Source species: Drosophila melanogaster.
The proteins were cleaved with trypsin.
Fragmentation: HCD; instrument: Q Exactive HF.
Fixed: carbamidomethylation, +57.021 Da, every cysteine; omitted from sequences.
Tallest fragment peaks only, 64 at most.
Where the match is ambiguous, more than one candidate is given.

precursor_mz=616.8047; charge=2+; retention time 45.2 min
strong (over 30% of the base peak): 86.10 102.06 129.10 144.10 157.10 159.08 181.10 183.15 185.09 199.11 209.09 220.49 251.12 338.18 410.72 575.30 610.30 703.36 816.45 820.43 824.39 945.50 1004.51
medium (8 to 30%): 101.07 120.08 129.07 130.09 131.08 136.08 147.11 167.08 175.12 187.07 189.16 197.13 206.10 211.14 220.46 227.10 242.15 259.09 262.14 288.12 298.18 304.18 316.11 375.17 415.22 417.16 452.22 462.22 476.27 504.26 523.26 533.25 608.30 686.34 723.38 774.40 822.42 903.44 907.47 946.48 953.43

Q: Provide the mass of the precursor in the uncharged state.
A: 1231.595 Da, where the mass equals 2 times (m/z − 1.00728).

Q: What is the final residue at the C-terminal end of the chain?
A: It is lysine (K).

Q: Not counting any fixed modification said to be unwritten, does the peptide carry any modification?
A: No.

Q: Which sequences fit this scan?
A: ETADLQAEIDK
Confidence in the match: 0.99
Next best: none

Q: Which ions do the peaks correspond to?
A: 147.11 y1 | 262.14 y2 | 504.26 y4 | 575.30 y5 | 703.36 y6 | 816.45 y7 | 417.16 b4 | 129.10 y1-H2O | 130.09 y1-NH3 | 686.34 y6-NH3 | 102.06 a1 | 86.10 imm(L/I) | 101.07 imm(Q)

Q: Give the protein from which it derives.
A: RE27477p (Dmel\CG13295, Q9VRT6), residues 196 to 206.

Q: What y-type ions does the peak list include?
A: y1, y2, y4, y5, y6 and y7.

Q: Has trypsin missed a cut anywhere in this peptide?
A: Zero missed sites.